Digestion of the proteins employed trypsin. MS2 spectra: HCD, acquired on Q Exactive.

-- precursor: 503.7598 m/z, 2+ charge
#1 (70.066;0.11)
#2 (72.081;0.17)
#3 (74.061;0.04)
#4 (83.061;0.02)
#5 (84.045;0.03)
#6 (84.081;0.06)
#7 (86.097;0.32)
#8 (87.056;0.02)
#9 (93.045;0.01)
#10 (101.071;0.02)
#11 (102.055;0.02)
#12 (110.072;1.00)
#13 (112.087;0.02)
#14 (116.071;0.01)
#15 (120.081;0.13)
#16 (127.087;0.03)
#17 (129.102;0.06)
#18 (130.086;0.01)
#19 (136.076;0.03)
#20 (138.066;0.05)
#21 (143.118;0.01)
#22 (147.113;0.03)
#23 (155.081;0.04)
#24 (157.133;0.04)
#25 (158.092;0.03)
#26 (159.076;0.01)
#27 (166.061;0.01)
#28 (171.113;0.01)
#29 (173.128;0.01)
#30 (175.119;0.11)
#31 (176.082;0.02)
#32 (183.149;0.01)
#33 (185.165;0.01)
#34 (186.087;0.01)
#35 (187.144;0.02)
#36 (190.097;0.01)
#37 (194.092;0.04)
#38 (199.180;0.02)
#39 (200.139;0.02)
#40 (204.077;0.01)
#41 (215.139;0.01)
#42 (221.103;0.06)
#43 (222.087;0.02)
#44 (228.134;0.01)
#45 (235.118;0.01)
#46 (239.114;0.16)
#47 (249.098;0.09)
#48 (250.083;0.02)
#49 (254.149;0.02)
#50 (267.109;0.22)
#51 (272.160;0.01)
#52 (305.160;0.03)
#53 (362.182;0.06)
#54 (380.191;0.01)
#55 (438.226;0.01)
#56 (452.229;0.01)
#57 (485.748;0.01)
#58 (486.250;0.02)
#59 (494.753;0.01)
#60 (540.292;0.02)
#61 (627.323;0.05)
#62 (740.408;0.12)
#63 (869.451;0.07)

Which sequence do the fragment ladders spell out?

For the precursor at m/z 503.7598 in charge state 2+, the neutral mass is 1005.505 Da.

y series from the C-terminal end, starting value H2O + H+ (19.018):
y1 175.119: +156.101 = R
y ion 540.292: +365.173 = a gap (residues unknown)
y ion 627.323: +87.031 = S
y ion 740.408: +113.085 = L/I
y ion 869.451: +129.043 = E
From the final y ion to the full peptide (MH+): 137.06 = H

b ladder as read from the N-terminus, with a proton (1.007) as the base:
b2 267.109: +266.102 = a gap (could be E + H, in either order)
b3 380.191: +113.082 = L/I

Reading, N- to C-terminus: HELS[gap 365.173]R (unresolved stretches are given as masses). Any L could be I.

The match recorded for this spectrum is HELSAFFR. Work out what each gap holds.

Gap 365.173 -> AFF (365.174)
The whole peptide comes to 1005.503 Da, against 1005.505 measured.

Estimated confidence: 0.99
Fragment annotation:
110.072  immonium H
86.097  immonium L/I
267.109  b2+
239.114  a2+
120.081  immonium F
740.408  y6+
175.119  y1+
249.098  b2-H2O+
869.451  y7+
362.182  b3-H2O+
627.323  y5+
158.092  y1-NH3+
305.160  y2-NH3+
84.045  immonium E-H2O
254.149  internal LSA-H2O
102.055  immonium E
112.087  immonium R-NH3
540.292  y4+
159.076  internal SA
272.160  internal LSA
380.191  b3+
494.753  precursor-H2O++
452.229  y3-NH3+